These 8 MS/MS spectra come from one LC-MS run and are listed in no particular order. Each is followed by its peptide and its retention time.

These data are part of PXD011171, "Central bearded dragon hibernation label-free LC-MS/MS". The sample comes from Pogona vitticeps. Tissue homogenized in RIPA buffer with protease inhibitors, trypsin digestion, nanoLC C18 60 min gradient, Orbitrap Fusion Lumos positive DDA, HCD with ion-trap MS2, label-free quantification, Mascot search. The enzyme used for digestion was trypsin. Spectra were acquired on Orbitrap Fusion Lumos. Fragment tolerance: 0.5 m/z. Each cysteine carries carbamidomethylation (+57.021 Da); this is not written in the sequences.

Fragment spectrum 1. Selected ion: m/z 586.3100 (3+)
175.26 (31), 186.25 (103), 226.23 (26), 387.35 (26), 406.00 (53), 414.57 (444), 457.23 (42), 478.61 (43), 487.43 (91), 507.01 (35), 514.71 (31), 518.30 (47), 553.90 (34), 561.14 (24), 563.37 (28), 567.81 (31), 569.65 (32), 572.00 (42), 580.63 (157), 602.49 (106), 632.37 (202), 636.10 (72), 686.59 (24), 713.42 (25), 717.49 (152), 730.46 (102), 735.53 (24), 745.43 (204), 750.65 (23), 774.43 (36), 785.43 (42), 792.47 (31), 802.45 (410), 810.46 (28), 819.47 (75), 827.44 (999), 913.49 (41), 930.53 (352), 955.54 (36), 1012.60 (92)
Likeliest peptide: RTEMNIGKPQDQALR
Chance of being right: 99%
Assignments:
175.26 31 y1
186.25 103 unknown
226.23 26 unknown
387.35 26 b3
406.00 53 unknown
414.57 444 y7 2+
457.23 42 unknown
478.61 43 y8 2+
487.43 91 y4
507.01 35 y9 2+
514.71 31 unknown
518.30 47 b4
553.90 34 unknown
561.14 24 unknown
563.37 28 y10 2+
567.81 31 unknown
569.65 32 unknown
572.00 42 unknown
580.63 157 precursor-H2O 3+
602.49 106 y5
632.37 202 b5
636.10 72 b11 2+
686.59 24 unknown
713.42 25 y6-NH3
717.49 152 a6
730.46 102 y6
735.53 24 b13 2+
745.43 204 b6
750.65 23 y13 2+
774.43 36 unknown
785.43 42 b7-NH3
792.47 31 unknown
802.45 410 b7
810.46 28 y7-NH3
819.47 75 unknown
827.44 999 y7
913.49 41 b8-NH3
930.53 352 b8
955.54 36 y8
1012.60 92 y9
Eluted at 39.4 min

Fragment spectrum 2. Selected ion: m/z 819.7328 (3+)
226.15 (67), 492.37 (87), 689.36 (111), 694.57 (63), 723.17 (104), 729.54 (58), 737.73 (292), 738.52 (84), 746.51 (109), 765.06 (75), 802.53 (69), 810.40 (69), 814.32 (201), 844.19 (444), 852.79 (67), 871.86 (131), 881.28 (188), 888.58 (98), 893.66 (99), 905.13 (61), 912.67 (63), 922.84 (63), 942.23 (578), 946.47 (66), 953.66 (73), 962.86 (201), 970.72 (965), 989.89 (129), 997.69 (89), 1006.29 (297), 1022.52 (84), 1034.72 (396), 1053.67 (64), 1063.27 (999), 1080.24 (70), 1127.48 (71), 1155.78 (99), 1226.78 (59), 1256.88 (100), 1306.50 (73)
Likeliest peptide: FGQGGAGPVGGQGPRGMGPGTPAAYGR
Chance of being right: 99%
Assignments:
226.15 67 unknown
492.37 87 unknown
689.36 111 unknown
694.57 63 y14 2+
723.17 104 y15 2+
729.54 58 unknown
737.73 292 unknown
738.52 84 unknown
746.51 109 unknown
765.06 75 unknown
802.53 69 unknown
810.40 69 b10-H2O
814.32 201 unknown
844.19 444 y18 2+
852.79 67 unknown
871.86 131 unknown
881.28 188 unknown
888.58 98 unknown
893.66 99 y19 2+
905.13 61 unknown
912.67 63 b21 2+
922.84 63 unknown
942.23 578 y20 2+
946.47 66 y10
953.66 73 unknown
962.86 201 unknown
970.72 965 y21 2+
989.89 129 unknown
997.69 89 unknown
1006.29 297 y22 2+
1022.52 84 unknown
1034.72 396 y23 2+
1053.67 64 unknown
1063.27 999 y24 2+
1080.24 70 unknown
1127.48 71 y25 2+
1155.78 99 y26 2+
1226.78 59 unknown
1256.88 100 unknown
1306.50 73 unknown
Eluted at 46.0 min

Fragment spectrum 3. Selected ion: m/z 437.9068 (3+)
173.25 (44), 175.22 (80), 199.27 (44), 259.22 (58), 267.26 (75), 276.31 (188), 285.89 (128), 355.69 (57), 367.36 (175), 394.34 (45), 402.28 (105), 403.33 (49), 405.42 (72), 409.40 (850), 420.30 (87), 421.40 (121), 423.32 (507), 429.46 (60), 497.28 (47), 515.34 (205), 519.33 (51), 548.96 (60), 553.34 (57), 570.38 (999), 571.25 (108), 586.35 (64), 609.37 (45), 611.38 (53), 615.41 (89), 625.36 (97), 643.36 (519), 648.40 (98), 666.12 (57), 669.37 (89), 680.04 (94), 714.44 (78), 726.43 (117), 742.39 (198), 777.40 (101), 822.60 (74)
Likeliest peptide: KLASDAGVFFTR
Chance of being right: 99%
Assignments:
173.25 44 unknown
175.22 80 y1
199.27 44 unknown
259.22 58 y2-NH3
267.26 75 unknown
276.31 188 y2
285.89 128 y4 2+
355.69 57 unknown
367.36 175 unknown
394.34 45 unknown
402.28 105 unknown
403.33 49 unknown
405.42 72 unknown
409.40 850 unknown
420.30 87 unknown
421.40 121 unknown
423.32 507 y3
429.46 60 unknown
497.28 47 b5-H2O
515.34 205 b5
519.33 51 unknown
548.96 60 unknown
553.34 57 y4-NH3
570.38 999 y4
571.25 108 y4 13C
586.35 64 b6
609.37 45 unknown
611.38 53 unknown
615.41 89 unknown
625.36 97 b7-H2O
643.36 519 b7
648.40 98 unknown
666.12 57 unknown
669.37 89 y5
680.04 94 unknown
714.44 78 unknown
726.43 117 y6
742.39 198 b8
777.40 101 unknown
822.60 74 unknown
Eluted at 51.9 min

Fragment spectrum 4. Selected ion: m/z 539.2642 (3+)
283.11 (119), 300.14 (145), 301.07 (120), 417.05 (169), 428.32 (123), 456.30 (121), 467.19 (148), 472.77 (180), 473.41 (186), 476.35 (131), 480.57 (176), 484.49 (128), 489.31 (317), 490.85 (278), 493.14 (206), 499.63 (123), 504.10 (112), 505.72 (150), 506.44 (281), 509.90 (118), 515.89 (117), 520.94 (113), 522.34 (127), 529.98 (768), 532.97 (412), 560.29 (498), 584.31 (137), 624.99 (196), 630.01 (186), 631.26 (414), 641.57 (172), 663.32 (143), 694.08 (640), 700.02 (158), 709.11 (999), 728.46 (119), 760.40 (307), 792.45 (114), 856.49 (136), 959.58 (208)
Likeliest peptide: KAGQAQGSQEAAGEQR
Chance of being right: 99%
Assignments:
283.11 119 unknown
300.14 145 unknown
301.07 120 unknown
417.05 169 unknown
428.32 123 a5
456.30 121 b5
467.19 148 unknown
472.77 180 unknown
473.41 186 unknown
476.35 131 unknown
480.57 176 unknown
484.49 128 b10-H2O 2+
489.31 317 y4
490.85 278 unknown
493.14 206 b10 2+
499.63 123 unknown
504.10 112 unknown
505.72 150 unknown
506.44 281 unknown
509.90 118 unknown
515.89 117 unknown
520.94 113 unknown
522.34 127 unknown
529.98 768 unknown
532.97 412 unknown
560.29 498 y5
584.31 137 b6
624.99 196 unknown
630.01 186 unknown
631.26 414 y6
641.57 172 unknown
663.32 143 unknown
694.08 640 unknown
700.02 158 y14-H2O 2+
709.11 999 y14 2+
728.46 119 b8
760.40 307 y7
792.45 114 unknown
856.49 136 b9
959.58 208 unknown
Eluted at 26.1 min

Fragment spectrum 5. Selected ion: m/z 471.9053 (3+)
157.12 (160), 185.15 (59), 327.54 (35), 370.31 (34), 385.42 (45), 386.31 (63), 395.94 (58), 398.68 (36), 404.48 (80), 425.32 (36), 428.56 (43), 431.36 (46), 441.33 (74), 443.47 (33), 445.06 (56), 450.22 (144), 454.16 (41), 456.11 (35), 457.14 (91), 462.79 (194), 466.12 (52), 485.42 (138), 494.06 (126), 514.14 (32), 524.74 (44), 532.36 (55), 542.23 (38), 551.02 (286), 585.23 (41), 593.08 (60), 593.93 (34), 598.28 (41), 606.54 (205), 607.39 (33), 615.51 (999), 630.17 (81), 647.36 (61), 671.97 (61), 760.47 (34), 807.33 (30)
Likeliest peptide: AIEMAQHSQRSR
Chance of being right: 99%
Assignments:
157.12 160 a2 or y1-H2O
185.15 59 b2
327.54 35 unknown
370.31 34 unknown
385.42 45 unknown
386.31 63 unknown
395.94 58 unknown
398.68 36 unknown
404.48 80 unknown
425.32 36 unknown
428.56 43 unknown
431.36 46 unknown
441.33 74 unknown
443.47 33 unknown
445.06 56 unknown
450.22 144 y7 2+
454.16 41 unknown
456.11 35 unknown
457.14 91 unknown
462.79 194 unknown
466.12 52 unknown
485.42 138 y8 2+
494.06 126 unknown
514.14 32 unknown
524.74 44 unknown
532.36 55 unknown
542.23 38 unknown
551.02 286 y9 2+
585.23 41 unknown
593.08 60 unknown
593.93 34 unknown
598.28 41 unknown
606.54 205 y10-H2O 2+
607.39 33 unknown
615.51 999 y10 2+
630.17 81 unknown
647.36 61 unknown
671.97 61 y11 2+
760.47 34 unknown
807.33 30 unknown
Eluted at 30.4 min

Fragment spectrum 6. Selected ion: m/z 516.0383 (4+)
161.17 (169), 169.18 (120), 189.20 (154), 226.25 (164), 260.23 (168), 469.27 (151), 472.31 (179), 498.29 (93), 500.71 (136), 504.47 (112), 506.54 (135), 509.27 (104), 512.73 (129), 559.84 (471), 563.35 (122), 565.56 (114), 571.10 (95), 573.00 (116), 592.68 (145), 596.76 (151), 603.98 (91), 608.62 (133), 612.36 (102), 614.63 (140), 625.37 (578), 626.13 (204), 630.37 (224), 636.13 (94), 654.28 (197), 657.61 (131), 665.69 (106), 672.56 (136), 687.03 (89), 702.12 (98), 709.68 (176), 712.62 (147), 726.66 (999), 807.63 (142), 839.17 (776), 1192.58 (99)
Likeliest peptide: TSPVPKPSRPPTSVSAPDLK
Chance of being right: 99%
Assignments:
161.17 169 a2
169.18 120 unknown
189.20 154 b2
226.25 164 unknown
260.23 168 y2
469.27 151 unknown
472.31 179 y4
498.29 93 unknown
500.71 136 unknown
504.47 112 unknown
506.54 135 unknown
509.27 104 unknown
512.73 129 unknown
559.84 471 y16 3+
563.35 122 b17 3+
565.56 114 unknown
571.10 95 unknown
573.00 116 b11 2+
592.68 145 unknown
596.76 151 unknown
603.98 91 unknown
608.62 133 unknown
612.36 102 y6-H2O
614.63 140 b12-H2O 2+
625.37 578 y18 3+
626.13 204 unknown
630.37 224 y6
636.13 94 unknown
654.28 197 y19 3+
657.61 131 unknown
665.69 106 unknown
672.56 136 unknown
687.03 89 unknown
702.12 98 unknown
709.68 176 unknown
712.62 147 unknown
726.66 999 y14 2+
807.63 142 unknown
839.17 776 y16 2+
1192.58 99 unknown
Eluted at 42.3 min

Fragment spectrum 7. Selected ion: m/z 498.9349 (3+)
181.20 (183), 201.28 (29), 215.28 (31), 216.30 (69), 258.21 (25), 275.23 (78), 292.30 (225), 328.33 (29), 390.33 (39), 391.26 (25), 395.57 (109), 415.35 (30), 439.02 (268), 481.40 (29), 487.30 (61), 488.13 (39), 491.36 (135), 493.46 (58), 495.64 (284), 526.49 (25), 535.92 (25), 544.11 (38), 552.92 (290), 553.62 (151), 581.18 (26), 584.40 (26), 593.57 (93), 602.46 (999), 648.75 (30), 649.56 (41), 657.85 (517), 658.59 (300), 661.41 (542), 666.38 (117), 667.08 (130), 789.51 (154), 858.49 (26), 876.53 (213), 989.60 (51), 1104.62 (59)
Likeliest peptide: YQVDLSKGLTNTR
Chance of being right: 99%
Assignments:
181.20 183 unknown
201.28 29 unknown
215.28 31 unknown
216.30 69 unknown
258.21 25 y2-H2O
275.23 78 b2-NH3
292.30 225 b2
328.33 29 unknown
390.33 39 y3
391.26 25 b3
395.57 109 y7 2+
415.35 30 unknown
439.02 268 y8 2+
481.40 29 unknown
487.30 61 unknown
488.13 39 unknown
491.36 135 y4
493.46 58 unknown
495.64 284 y9 2+
526.49 25 unknown
535.92 25 unknown
544.11 38 unknown
552.92 290 y10 2+
553.62 151 b10 2+
581.18 26 unknown
584.40 26 unknown
593.57 93 y11-H2O 2+
602.46 999 y11 2+
648.75 30 unknown
649.56 41 unknown
657.85 517 y12-H2O 2+ or y12-NH3 2+
658.59 300 unknown
661.41 542 y6
666.38 117 y12 2+
667.08 130 unknown
789.51 154 y7
858.49 26 y8-H2O
876.53 213 y8
989.60 51 y9
1104.62 59 y10
Eluted at 47.1 min

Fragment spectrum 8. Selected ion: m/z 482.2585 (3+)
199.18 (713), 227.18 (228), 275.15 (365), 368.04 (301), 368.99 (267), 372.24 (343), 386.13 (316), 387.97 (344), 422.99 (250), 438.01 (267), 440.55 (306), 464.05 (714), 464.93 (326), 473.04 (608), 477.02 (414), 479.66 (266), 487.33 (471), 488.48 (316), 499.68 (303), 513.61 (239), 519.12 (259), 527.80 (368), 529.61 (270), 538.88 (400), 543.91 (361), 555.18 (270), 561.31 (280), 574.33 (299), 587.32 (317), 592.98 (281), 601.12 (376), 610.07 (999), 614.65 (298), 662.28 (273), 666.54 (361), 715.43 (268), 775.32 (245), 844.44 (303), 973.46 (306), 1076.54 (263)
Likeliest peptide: LLAATMEKGFHLN
Chance of being right: 99%
Assignments:
199.18 713 a2
227.18 228 b2
275.15 365 unknown
368.04 301 unknown
368.99 267 unknown
372.24 343 unknown
386.13 316 unknown
387.97 344 unknown
422.99 250 y7 2+
438.01 267 unknown
440.55 306 unknown
464.05 714 unknown
464.93 326 unknown
473.04 608 unknown
477.02 414 unknown
479.66 266 y8-H2O 2+ or y8-NH3 2+
487.33 471 unknown
488.48 316 unknown
499.68 303 unknown
513.61 239 unknown
519.12 259 unknown
527.80 368 unknown
529.61 270 unknown
538.88 400 y9 2+
543.91 361 unknown
555.18 270 unknown
561.31 280 unknown
574.33 299 y10 2+
587.32 317 y5
592.98 281 unknown
601.12 376 unknown
610.07 999 y11 2+
614.65 298 unknown
662.28 273 unknown
666.54 361 y12 2+
715.43 268 y6
775.32 245 unknown
844.44 303 y7
973.46 306 unknown
1076.54 263 y9
Eluted at 54.9 min